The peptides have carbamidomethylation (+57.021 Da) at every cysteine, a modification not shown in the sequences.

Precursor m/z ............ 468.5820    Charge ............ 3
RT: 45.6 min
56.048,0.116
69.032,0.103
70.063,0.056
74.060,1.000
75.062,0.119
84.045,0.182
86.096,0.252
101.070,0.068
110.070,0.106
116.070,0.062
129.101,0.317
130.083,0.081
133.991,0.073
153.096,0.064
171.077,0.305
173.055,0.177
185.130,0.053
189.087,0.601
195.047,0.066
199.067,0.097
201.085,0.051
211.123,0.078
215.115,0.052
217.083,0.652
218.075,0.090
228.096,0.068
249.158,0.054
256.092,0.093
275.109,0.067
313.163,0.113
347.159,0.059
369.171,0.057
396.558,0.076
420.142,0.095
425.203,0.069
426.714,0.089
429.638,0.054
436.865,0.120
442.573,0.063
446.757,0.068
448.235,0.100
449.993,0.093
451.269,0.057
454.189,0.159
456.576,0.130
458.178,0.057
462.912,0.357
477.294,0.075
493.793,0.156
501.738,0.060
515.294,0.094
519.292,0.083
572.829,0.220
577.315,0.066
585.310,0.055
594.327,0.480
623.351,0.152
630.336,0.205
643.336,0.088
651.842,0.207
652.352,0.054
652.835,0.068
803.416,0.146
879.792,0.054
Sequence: TDGTILHFK[Carbamyl]NSK
Conf.: 70%
Other candidates: TDGTILHFKNSK[Carbamyl] (10%); something else (20%)
These differ only in where the modification sits.
Observed mass: 1402.724 Da
Peak assignments under the best match: 74.060: y1++ | 86.096: L/I immonium | 110.070: H immonium | 129.101: y1-H2O+ | 173.055: internal-DG | 189.087: a2+ | 217.083: b2+ | 256.092: b3-H2O+ | 462.912: p-NH3+++ | 515.294: y8++ | 519.292: y4+ | 594.327: y10++ | 643.336: y11-NH3++ | 651.842: y11++ | 803.416: y6+

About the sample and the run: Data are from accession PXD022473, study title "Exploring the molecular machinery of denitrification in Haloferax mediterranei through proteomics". The sample comes from Haloferax mediterranei ATCC 33500. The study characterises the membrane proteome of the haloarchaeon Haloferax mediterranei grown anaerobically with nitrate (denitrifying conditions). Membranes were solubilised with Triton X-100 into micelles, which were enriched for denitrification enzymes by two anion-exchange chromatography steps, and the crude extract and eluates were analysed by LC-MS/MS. Sample details: strain: R-4 (ATCC 33500); material: membrane fraction (detergent micelles); genotype: wild type; treatment: anaerobic with 50 mM nitrate (denitrifying); time: 6 days anaerobic incubation; medium: 20% salt water with 0.5% yeast extract; extract: Triton X-100 solubilised membrane proteins; method: reversed-phase peptide LC, positive ESI QTOF, Auto MS/MS. Protein digestion was performed with trypsin. Fragmented by CID.